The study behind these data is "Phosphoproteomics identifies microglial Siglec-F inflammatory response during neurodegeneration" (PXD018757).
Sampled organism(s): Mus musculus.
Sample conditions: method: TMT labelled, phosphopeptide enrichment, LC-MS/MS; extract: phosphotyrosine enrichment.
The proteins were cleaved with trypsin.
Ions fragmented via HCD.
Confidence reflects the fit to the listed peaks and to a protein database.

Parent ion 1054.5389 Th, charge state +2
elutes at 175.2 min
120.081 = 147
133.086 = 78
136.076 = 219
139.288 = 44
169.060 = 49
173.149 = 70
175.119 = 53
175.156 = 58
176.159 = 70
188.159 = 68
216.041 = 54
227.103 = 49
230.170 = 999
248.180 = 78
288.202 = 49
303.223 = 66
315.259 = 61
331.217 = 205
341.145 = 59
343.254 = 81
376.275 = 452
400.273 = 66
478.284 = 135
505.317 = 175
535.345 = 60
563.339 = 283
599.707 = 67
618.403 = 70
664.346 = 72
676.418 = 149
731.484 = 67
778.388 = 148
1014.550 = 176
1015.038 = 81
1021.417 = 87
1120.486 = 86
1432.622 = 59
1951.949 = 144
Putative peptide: [+229.1629]-TFGENY[+79.9663]VQELLEK[+229.1629] [high]
PTMs: a TMT 6/10/11-plex tag on the N-terminus, phosphorylation on Y6 and a TMT 6/10/11-plex tag on K13; Elemental formula: C87[13C]8H149N18[15N]2O31P; Mass error: -0.6 ppm; Explained intensity: 60%; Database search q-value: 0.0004; Source protein: Pyridoxal phosphate homeostasis protein (Plpbp, Q9Z2Y8); Residues: 64-76; Organism: Mus musculus; Residues the ladder does not order: G3-E4, Q8-E9
Matched peaks: 230.170 (cleaved tag), 376.275 (y1), 136.076 (imm. Y), 331.217 (b1), 505.317 (y2), 778.388 (b5), 120.081 (imm. F), 478.284 (b2), 1021.417 (b6), 1120.486 (b7), 664.346 (b4), 618.403 (y3), 731.484 (y4), 303.223 (a1), 216.041 (imm. Y(ph))